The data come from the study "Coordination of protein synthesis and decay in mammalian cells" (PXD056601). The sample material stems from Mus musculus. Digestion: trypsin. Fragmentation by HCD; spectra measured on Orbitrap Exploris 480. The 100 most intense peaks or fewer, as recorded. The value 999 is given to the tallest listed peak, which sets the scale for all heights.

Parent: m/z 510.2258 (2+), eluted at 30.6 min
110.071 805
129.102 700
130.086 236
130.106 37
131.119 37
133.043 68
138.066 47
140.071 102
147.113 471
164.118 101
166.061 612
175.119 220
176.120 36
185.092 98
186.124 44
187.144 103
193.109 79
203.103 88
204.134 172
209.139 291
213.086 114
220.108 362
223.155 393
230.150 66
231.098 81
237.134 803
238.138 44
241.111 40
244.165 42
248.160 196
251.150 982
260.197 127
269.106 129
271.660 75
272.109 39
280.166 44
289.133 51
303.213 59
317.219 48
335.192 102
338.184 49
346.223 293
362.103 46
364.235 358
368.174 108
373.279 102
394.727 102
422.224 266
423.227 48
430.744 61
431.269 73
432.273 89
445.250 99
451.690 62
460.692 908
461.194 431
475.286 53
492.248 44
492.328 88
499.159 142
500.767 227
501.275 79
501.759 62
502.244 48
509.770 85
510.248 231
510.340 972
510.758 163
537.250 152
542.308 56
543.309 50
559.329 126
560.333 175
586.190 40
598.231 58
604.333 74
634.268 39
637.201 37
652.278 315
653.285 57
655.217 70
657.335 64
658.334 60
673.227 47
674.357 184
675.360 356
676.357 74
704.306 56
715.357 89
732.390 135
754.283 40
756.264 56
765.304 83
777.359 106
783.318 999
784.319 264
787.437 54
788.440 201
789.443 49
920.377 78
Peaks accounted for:
mz,ion
147.113,y1 +K
248.160,y2 +T
335.192,y3 +S
422.224,y4 +S
537.250,y5 +D
652.278,y6 +D
783.318,y7 +M
920.377,y8 +H
460.692,y8 2+
237.134,b2 +VH
368.174,b3 +M
598.231,b5 +DD
129.102,y1-H2O
130.086,y1-NH3
230.150,y2-H2O
203.103,y4-NH3 2+
634.268,y6-H2O
765.304,y7-H2O
451.690,y8-H2O 2+
754.283,b7-H2O
209.139,a2
362.103,int. MDD
499.159,int. HMDD
110.071,imm(H)
130.106,y1-H2O M+1
238.138,b2 M+1
423.227,y4 M+1
461.194,y8 2+ M+1
653.285,y6 M+1
784.319,y7 M+1
Interpretation: VHMDDSSTK
Chance of being right: 99%
Mods: none
Matched intensity: 45%
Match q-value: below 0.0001
Protein's organism: Mus musculus
Observed mass: 1018.437 Da
Further peaks fit a co-eluting peptide: C(cam)KQESALGK, charge 2, m/z 510.76; its peaks: y2 204.134, b2 289.133, y3 317.219, y5 475.286, y6 604.333, b6 704.306, y7 732.390